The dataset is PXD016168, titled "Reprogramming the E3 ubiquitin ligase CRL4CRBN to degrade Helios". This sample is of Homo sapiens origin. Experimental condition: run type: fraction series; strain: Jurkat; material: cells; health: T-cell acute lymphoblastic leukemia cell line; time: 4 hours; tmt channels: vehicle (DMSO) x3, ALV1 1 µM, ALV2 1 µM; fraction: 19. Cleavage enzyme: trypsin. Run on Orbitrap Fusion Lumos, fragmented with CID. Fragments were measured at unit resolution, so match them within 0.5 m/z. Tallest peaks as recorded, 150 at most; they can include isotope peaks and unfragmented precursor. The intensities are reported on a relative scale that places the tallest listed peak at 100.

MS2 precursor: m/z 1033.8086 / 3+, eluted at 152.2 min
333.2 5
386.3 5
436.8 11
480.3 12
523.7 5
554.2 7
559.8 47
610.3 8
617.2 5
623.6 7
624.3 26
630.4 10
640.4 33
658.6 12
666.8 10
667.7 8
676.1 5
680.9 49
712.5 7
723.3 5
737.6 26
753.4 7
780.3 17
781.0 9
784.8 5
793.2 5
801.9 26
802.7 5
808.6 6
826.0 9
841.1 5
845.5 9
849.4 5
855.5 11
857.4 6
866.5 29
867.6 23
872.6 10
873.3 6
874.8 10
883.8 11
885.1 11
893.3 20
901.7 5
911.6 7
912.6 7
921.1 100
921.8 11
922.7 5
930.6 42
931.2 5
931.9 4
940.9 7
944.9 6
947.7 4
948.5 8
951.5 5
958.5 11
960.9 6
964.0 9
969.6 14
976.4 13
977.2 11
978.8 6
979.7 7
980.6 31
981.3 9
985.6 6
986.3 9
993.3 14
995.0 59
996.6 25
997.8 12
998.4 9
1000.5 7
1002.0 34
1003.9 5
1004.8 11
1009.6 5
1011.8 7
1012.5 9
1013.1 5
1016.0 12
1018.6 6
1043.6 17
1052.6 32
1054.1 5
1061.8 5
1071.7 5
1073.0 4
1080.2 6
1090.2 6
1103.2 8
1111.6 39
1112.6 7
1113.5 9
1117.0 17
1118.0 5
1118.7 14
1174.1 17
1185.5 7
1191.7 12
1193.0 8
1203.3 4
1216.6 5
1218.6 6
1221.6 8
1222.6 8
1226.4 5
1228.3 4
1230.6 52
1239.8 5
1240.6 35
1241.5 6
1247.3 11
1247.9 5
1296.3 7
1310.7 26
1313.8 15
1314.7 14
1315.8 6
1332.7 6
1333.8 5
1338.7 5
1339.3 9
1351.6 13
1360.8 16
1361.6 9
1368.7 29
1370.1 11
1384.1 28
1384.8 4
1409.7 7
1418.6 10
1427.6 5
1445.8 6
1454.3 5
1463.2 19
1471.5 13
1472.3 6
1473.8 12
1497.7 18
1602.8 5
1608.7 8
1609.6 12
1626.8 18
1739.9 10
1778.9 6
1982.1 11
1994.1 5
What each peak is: 333.2 y3 +SAR, 480.3 y4 +F, 640.4 y5 +C[+57.0215], 753.4 y6 +I, 996.6 y8 +EN, 1111.6 y9 +D, 1240.6 y10 +E, 1368.7 y11 +Q, 1497.7 y12 +E, 1626.8 y13 +E, 1739.9 y14 +I, 1982.1 y16 +EI, 386.3 b1 +[+229.1629]-R, 630.4 b3 +ED, 872.6 b5 +IE, 436.8 b5^2, 1118.7 b7 +MD, 559.8 b7^2, 624.3 b8^2 +E, 1360.8 b9 +I, 680.9 b9^2, 1473.8 b10 +I, 737.6 b10^2, 1602.8 b11 +E, 801.9 b11^2, 866.5 b12^2 +E, 930.6 b13^2 +Q, 995.0 b14^2 +E, 1052.6 b15^2 +D, 1117.0 b16^2 +E, 1174.1 b17^2 +N, 1230.6 b18^2 +I, 1310.7 b19^2 +C[+57.0215], 1384.1 b20^2 +F, 1463.2 b22^2 +SA, 1351.6 y11-17, 855.5 b5-17, 985.6 b6-18, 921.8 b13-18^2, 986.3 b14-18^2, 1043.6 b15-18^2, 1221.6 b18-18^2, 1332.7 a9, 1445.8 a10, 997.8 y8 isotope, 1112.6 y9 isotope, 1241.5 y10 isotope, 1361.6 b9 isotope
Candidate: [+229.1629]-REDIEMDEIIEEQEDENIC[+57.0215]FSAR (firm, 99%)
Mods: a TMT 6/10/11-plex tag on the N-terminus and carbamidomethylation on C19; Molecular formula: C125[13C]4H204N33[15N]O50S2; Mass error: +0.9 ppm; Cleavages seen: 18 of 22; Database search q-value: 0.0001; Protein's organism: Homo sapiens; Measured neutral mass: 3098.404 Da